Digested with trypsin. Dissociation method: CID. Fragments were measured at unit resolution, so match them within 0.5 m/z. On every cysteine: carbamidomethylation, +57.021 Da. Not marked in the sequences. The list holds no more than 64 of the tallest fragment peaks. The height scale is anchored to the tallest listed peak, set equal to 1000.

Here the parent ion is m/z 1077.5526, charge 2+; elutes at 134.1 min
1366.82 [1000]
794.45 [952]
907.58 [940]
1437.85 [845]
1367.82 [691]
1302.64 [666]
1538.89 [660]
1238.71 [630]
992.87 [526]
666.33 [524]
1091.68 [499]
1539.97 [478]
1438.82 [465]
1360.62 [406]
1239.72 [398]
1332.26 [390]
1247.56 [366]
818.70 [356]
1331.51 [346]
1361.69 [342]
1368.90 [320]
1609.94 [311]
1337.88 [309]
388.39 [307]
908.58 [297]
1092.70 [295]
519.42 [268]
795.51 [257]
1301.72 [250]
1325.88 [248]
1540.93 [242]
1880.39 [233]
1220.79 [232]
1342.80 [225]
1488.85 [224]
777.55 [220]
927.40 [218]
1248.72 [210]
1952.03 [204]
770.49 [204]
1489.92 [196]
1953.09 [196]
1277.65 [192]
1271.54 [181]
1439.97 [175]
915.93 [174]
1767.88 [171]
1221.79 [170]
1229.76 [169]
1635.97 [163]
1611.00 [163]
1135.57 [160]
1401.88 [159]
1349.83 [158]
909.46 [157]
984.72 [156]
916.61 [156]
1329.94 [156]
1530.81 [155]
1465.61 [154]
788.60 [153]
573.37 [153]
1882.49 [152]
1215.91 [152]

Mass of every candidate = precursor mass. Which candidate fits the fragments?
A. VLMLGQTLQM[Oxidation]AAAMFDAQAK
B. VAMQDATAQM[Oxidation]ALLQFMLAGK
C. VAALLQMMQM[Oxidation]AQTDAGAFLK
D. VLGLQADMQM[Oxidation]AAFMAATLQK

B

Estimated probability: 90%
Marked peaks: 388.39 y4; 519.42 y5; 666.33 y6; 777.55 y7-NH3; 788.60 b8; 794.45 y7; 795.51 y7 isotope; 907.58 y8; 908.58 y8 isotope; 916.61 b9; 992.87 y18 2+; 1091.68 y10; 1092.70 y10 isotope; 1238.71 y11; 1239.72 y11 isotope; 1247.56 b12; 1248.72 b12 isotope; 1342.80 b13-H2O; 1349.83 y12-NH3; 1360.62 b13; 1361.69 b13 isotope; 1366.82 y12; 1367.82 y12 isotope; 1437.85 y13; 1438.82 y13 isotope; 1488.85 b14; 1489.92 b14 isotope; 1538.89 y14; 1539.97 y14 isotope; 1609.94 y15; 1611.00 y15 isotope; 1635.97 b15